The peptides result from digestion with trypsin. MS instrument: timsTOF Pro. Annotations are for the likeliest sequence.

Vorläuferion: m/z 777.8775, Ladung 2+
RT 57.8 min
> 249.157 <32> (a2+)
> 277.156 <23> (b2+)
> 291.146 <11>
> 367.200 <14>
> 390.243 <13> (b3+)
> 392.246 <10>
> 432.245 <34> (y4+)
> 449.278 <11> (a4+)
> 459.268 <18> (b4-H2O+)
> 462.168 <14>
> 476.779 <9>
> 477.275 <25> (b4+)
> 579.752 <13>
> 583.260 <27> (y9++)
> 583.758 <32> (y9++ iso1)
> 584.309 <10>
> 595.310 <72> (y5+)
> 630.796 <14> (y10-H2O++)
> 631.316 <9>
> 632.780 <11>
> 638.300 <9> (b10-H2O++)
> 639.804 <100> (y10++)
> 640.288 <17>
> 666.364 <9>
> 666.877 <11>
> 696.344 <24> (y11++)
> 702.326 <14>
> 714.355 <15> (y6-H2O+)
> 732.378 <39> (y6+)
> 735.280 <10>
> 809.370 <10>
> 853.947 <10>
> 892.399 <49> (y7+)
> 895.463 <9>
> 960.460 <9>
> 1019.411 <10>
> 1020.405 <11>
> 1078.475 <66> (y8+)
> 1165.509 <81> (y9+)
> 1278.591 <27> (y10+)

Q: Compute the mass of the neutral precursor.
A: The value is 1553.740 Da, the product of (m/z − 1.00728) and 2.

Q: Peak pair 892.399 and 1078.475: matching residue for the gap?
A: The gap equals 186.076 and corresponds to tryptophan (W), which has a residue mass of 186.079.

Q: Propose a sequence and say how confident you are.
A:
- YLLSWC[Carbamidomethyl]HYGLDK, probability 99%

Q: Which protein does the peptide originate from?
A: Mitogen-activated protein kinase (EDS130_LOCUS23244, A0A814TMQ2, Adineta ricciae), residues 623 to 634 (other genes whose proteins hold it: 6).

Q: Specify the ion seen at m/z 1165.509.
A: For m/z 1165.509, the assignment is y9+: the last 9 residues (SWCHYGLDK), charge 1+.